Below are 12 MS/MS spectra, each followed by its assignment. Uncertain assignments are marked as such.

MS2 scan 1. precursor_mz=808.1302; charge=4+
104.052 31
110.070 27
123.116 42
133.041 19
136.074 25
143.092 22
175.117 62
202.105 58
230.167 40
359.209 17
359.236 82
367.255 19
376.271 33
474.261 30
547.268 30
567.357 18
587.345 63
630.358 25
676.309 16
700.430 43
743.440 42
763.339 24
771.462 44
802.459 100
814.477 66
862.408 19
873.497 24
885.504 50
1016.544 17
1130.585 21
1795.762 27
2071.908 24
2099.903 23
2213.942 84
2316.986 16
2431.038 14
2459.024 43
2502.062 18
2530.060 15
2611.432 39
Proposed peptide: no peptide assigned

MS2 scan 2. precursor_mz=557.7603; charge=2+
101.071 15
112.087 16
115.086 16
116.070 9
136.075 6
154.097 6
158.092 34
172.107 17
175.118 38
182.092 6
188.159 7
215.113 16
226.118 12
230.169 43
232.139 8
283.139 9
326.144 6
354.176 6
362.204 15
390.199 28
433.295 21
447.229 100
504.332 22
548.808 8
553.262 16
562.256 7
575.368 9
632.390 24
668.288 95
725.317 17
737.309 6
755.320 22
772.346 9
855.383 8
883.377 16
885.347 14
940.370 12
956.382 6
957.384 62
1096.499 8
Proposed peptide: [TMT6plex]-C[Carbamidomethyl]YDSQGR, very strong, 99%
Explained peaks:
m/z 447.23: y4
m/z 668.29: b3
m/z 230.17: intact tag
m/z 175.12: y1
m/z 158.09: y1-NH3
m/z 390.20: b1
m/z 755.32: b4
m/z 725.32: y6
m/z 112.09: imm R-NH3
m/z 553.26: b2
m/z 215.11: y2-NH3
m/z 883.38: b5
m/z 362.20: a1
m/z 101.07: imm Q
m/z 855.38: a5
m/z 232.14: y2
m/z 562.26: y5
m/z 737.31: b4-H2O
m/z 136.08: imm Y

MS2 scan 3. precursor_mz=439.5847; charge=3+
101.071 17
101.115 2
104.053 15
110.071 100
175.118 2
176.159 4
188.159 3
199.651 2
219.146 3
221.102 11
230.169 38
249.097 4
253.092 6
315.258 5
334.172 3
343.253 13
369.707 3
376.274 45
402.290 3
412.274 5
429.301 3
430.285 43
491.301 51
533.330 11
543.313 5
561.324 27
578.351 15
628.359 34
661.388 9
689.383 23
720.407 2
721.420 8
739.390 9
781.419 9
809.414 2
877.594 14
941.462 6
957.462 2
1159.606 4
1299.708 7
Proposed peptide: [TMT6plex]-LSMQHDK[TMT6plex], very strong, 99%
Explained peaks:
m/z 110.07: imm H
m/z 491.30: y2
m/z 376.27: y1
m/z 430.29: b2
m/z 230.17: intact tag
m/z 628.36: y3
m/z 561.32: b3
m/z 689.38: b4
m/z 101.07: imm Q
m/z 104.05: imm M
m/z 343.25: b1
m/z 533.33: a3
m/z 739.39: y4-NH3
m/z 661.39: a4
m/z 941.46: b6
m/z 253.09: internal-HD
m/z 412.27: b2-H2O
m/z 315.26: a1
m/z 543.31: b3-H2O
m/z 402.29: a2
m/z 369.71: y4-H2O²⁺
m/z 809.41: b5-NH3
m/z 957.46: y6-NH3

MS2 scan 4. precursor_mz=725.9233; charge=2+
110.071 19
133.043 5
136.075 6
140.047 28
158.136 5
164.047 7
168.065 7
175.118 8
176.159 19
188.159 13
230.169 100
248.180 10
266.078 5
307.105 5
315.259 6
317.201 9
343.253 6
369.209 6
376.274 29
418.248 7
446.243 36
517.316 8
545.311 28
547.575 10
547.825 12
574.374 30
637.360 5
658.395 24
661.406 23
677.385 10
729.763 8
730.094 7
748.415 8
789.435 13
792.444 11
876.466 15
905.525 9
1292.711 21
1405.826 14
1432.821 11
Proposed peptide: [TMT6plex]-SEVLMSPTK[TMT6plex] as its M+1 isotope, very strong, 99%
Explained peaks:
m/z 230.17: intact tag
m/z 446.24: b2
m/z 574.37: y3
m/z 376.27: y1
m/z 545.31: b3
m/z 658.40: b4
m/z 661.41: y4
m/z 876.47: b6
m/z 789.44: b5
m/z 792.44: y5
m/z 317.20: b1
m/z 905.53: y6
m/z 517.32: a3
m/z 418.25: a2

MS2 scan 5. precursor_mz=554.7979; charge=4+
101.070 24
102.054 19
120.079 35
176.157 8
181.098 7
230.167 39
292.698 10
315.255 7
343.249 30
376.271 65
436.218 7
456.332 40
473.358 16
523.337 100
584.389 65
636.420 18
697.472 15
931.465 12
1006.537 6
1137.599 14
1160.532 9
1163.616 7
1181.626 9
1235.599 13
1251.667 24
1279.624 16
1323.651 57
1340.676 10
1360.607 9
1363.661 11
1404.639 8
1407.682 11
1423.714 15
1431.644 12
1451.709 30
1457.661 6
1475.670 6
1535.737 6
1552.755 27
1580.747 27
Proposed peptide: [TMT6plex]-ILQLAAETTDQEIFK[TMT6plex] with a calcium ion in place of two protons (+37.947 Da); the site is not settled, strong, 90%
Explained peaks:
m/z 523.34: y2
m/z 584.39: b3
m/z 376.27: y1
m/z 1323.65: b10
m/z 456.33: b2
m/z 230.17: intact tag
m/z 120.08: imm F
m/z 343.25: b1
m/z 1451.71: b11
m/z 1552.76: a12
m/z 1580.75: b12
m/z 101.07: imm Q
m/z 102.05: imm E
m/z 636.42: y3
m/z 697.47: b4
m/z 1423.71: a11
m/z 1431.64: y10-NH3
m/z 1360.61: y9-NH3
m/z 315.26: a1
m/z 1006.54: b7

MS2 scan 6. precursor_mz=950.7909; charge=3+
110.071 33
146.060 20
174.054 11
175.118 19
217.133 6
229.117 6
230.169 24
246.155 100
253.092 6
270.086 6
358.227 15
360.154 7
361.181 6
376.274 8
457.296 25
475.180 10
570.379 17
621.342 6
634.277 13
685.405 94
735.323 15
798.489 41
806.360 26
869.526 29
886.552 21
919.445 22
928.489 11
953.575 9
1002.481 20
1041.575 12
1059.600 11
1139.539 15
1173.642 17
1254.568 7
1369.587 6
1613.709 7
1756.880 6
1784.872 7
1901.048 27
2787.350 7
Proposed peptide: [TMT6plex]-GAVLDLAW[Trp->Kynurenin]NPFDDHM[Oxidation]IATGSEDAR, moderate, 80%; alternatively [TMT6plex]-GAVLDLAW[Trp->Kynurenin]NP[Oxidation]FDDHMIATGSEDAR, very weak, 5%
The fragments leave the site open.
Explained peaks (first sequence):
m/z 246.16: y2
m/z 685.41: b5
m/z 798.49: b6
m/z 110.07: imm H
m/z 869.53: b7
m/z 806.36: y8
m/z 457.30: b3
m/z 230.17: intact tag
m/z 919.45: y9
m/z 1002.48: y10-CH4SO
m/z 175.12: y1
m/z 1173.64: b9
m/z 570.38: b4
m/z 358.23: b2
m/z 1139.54: y11-CH4SO
m/z 735.32: y7
m/z 634.28: y6
m/z 1059.60: b8
m/z 475.18: internal-PFDD
m/z 1613.71: y15-CH4SO
m/z 1784.87: b14
m/z 360.15: internal-PFD
m/z 1254.57: y12-CH4SO
m/z 361.18: y3
m/z 253.09: internal-DH
m/z 1369.59: y13-CH4SO
m/z 1756.88: a14
m/z 229.12: internal-LD

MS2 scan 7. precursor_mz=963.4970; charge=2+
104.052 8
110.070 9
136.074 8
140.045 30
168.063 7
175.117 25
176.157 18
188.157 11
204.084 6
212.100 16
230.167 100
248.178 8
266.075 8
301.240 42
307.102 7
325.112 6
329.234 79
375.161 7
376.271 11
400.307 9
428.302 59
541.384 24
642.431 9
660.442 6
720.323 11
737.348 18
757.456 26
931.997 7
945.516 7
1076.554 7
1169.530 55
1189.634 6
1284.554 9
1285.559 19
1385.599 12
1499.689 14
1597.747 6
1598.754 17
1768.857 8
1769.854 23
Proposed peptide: [TMT6plex]-VVITN[Deamidated]GMMIPNYSTR, very strong, 99%
Explained peaks:
m/z 230.17: intact tag
m/z 329.23: b1
m/z 428.30: b2
m/z 1169.53: y10
m/z 301.24: a1
m/z 757.46: b5
m/z 175.12: y1
m/z 541.38: b3
m/z 737.35: y6
m/z 212.10: internal-PN
m/z 1385.60: y12
m/z 720.32: y6-NH3
m/z 400.31: a2
m/z 642.43: b4
m/z 1284.55: y11
m/z 136.07: imm Y
m/z 104.05: imm M
m/z 375.16: internal-PNY
m/z 1076.55: b8
m/z 945.52: b7
m/z 1189.63: b9
m/z 1597.75: y14

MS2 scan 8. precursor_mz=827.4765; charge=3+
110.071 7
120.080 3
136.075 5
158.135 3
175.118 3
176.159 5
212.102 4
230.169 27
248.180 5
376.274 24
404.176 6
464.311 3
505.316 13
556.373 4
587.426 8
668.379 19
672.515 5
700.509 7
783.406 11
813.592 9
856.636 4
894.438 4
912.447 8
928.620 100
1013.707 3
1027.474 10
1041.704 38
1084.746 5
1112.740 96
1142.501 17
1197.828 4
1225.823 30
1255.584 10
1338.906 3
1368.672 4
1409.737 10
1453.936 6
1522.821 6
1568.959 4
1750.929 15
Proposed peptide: [TMT6plex]-K[TMT6plex]IIDIAIIDDEDYEK[TMT6plex], very strong, 99%
Explained peaks:
m/z 928.62: b4
m/z 1112.74: b6
m/z 1041.70: b5
m/z 1225.82: b7
m/z 230.17: intact tag
m/z 376.27: y1
m/z 668.38: y3
m/z 1142.50: y7
m/z 505.32: y2
m/z 783.41: y4
m/z 1255.58: y8
m/z 1027.47: y6
m/z 813.59: b3
m/z 912.45: y5
m/z 587.43: b1
m/z 700.51: b2
m/z 1453.94: b9
m/z 1084.75: a6
m/z 136.08: imm Y
m/z 672.52: a2
m/z 1568.96: b10
m/z 894.44: y5-H2O
m/z 1368.67: y9
m/z 1197.83: a7
m/z 1338.91: b8
m/z 1013.71: a5

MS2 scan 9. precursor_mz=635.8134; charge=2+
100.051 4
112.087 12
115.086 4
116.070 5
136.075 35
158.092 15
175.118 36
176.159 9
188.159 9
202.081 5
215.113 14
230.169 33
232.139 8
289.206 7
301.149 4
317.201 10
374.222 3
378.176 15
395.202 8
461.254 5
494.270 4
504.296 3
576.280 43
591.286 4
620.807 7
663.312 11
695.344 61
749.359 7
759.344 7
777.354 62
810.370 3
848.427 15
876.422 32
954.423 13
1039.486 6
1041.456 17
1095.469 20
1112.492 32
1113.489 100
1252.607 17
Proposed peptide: [TMT6plex]-SGSDSNVYGR, very strong, 99%
Explained peaks:
m/z 777.35: b6
m/z 695.34: y6
m/z 576.28: b4
m/z 175.12: y1
m/z 136.08: imm Y
m/z 230.17: intact tag
m/z 876.42: b7
m/z 378.18: y3-NH3
m/z 158.09: y1-NH3
m/z 848.43: a7
m/z 215.11: y2-NH3
m/z 954.42: y9
m/z 112.09: imm R-NH3
m/z 663.31: b5
m/z 317.20: b1
m/z 232.14: y2
m/z 395.20: y3
m/z 759.34: b6-H2O
m/z 749.36: a6
m/z 289.21: a1
m/z 1039.49: b8
m/z 461.25: b3
m/z 202.08: internal-SN
m/z 494.27: y4
m/z 301.15: internal-SNV
m/z 591.29: y5-NH3
m/z 374.22: b2
m/z 810.37: y7

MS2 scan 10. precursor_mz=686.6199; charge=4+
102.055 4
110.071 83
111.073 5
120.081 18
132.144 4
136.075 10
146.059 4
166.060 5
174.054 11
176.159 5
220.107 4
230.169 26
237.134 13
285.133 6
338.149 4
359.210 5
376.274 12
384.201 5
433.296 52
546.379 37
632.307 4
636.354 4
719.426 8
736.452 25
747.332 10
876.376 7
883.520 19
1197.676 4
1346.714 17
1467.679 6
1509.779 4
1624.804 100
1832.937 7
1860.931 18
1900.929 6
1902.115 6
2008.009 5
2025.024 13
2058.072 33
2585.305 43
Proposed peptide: [TMT6plex]-ESGEDELK[TMT6plex]YDVHFW[Trp->Kynurenin]IGK[TMT6plex], strong, 90%
Explained peaks:
m/z 1624.80: b10
m/z 110.07: imm H
m/z 433.30: y2
m/z 546.38: y3
m/z 230.17: intact tag
m/z 736.45: y4
m/z 883.52: y5
m/z 1860.93: b12
m/z 120.08: imm F
m/z 1346.71: b8
m/z 237.13: internal-VH
m/z 376.27: y1
m/z 136.08: imm Y
m/z 747.33: b5
m/z 719.43: y4-NH3
m/z 876.38: b6
m/z 1832.94: a12
m/z 285.13: internal-HF
m/z 384.20: internal-VHF
m/z 2008.01: b13
m/z 359.21: b1
m/z 111.07: imm H M+1
m/z 1509.78: b9
m/z 102.06: imm E
m/z 636.35: internal-K[TMT6plex]YD
m/z 338.15: internal-FW[Trp->Kynurenin]
m/z 632.31: b4

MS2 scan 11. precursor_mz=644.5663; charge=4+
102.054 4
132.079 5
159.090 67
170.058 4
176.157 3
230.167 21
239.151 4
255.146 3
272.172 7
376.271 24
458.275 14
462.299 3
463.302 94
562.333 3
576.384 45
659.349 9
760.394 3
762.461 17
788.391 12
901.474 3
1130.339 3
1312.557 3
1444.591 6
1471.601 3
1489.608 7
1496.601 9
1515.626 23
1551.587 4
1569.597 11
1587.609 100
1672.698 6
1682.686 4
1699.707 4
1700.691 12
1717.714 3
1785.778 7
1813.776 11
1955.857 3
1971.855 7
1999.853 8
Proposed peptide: [TMT6plex]-LDSNELVC[Carbamidomethyl]NC[Carbamidomethyl]DLLWLSK[TMT6plex] with a calcium ion in place of two protons (+37.947 Da); the site is not settled, strong, 90%
Explained peaks:
m/z 1587.61: b11
m/z 463.30: y2
m/z 159.09: imm W
m/z 576.38: y3
m/z 376.27: y1
m/z 230.17: intact tag
m/z 762.46: y4
m/z 458.28: b2
m/z 788.39: b5
m/z 1700.69: b12
m/z 1569.60: b11-H2O
m/z 1813.78: b13
m/z 659.35: b4
m/z 1999.85: b14
m/z 1971.86: a14
m/z 1785.78: a13
m/z 1672.70: a12
m/z 102.05: imm E
m/z 1682.69: b12-H2O
m/z 901.47: b6
m/z 760.39: a5

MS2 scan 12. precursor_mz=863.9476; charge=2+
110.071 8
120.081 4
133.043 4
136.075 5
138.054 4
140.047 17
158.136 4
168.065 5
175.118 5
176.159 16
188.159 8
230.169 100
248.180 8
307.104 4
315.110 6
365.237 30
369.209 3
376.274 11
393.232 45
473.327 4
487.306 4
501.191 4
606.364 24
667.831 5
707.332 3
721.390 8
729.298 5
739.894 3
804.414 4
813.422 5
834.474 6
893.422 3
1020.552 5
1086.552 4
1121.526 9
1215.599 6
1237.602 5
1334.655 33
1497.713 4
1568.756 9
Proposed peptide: [TMT6plex]-YPGC[Carbamidomethyl]WLDK[TMT6plex]ET, very strong, 99%
Explained peaks:
m/z 230.17: intact tag
m/z 393.23: b1
m/z 1334.66: y9
m/z 365.24: a1
m/z 606.36: y3
m/z 1121.53: b7
m/z 721.39: y4
m/z 834.47: y5
m/z 315.11: internal-PGC[Carbamidomethyl]
m/z 1237.60: y8
m/z 136.08: imm Y
m/z 667.83: y9²⁺
m/z 729.30: internal-PGC[Carbamidomethyl]WLD
m/z 1020.55: y6
m/z 133.04: imm C(cam)
m/z 804.41: b9²⁺
m/z 487.31: internal-K[TMT6plex]E
m/z 501.19: internal-PGC[Carbamidomethyl]W
m/z 893.42: b5
m/z 707.33: b4
m/z 739.89: b8²⁺

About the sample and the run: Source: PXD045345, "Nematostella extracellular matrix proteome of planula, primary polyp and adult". Species: Nematostella vectensis. The proteins had been digested by trypsin. Source instrument: Q Exactive.